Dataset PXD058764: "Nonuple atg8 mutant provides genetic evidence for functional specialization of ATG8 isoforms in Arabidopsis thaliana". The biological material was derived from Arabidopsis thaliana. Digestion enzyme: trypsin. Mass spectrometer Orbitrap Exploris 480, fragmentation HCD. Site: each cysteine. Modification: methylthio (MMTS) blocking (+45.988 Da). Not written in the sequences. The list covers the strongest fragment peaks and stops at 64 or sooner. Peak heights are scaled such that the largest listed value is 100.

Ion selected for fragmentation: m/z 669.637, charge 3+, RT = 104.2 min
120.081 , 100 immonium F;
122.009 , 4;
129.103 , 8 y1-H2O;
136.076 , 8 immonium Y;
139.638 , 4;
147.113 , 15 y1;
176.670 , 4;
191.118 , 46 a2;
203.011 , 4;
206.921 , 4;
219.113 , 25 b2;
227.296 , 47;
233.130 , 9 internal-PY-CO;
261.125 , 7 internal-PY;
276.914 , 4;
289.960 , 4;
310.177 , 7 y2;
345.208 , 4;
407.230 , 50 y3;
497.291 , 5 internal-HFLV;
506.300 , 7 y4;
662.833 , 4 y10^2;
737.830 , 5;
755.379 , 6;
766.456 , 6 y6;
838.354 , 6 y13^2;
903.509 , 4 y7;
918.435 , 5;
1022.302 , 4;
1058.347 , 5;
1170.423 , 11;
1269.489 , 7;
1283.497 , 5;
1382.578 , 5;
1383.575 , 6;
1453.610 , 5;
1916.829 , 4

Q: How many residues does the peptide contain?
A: Residue count: 16.

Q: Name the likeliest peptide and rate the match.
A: FALSDCYEEHFLVPYK
Estimated probability: 99%

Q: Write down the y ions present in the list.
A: y1, y2, y3, y4, y6, y7, y10 and y13.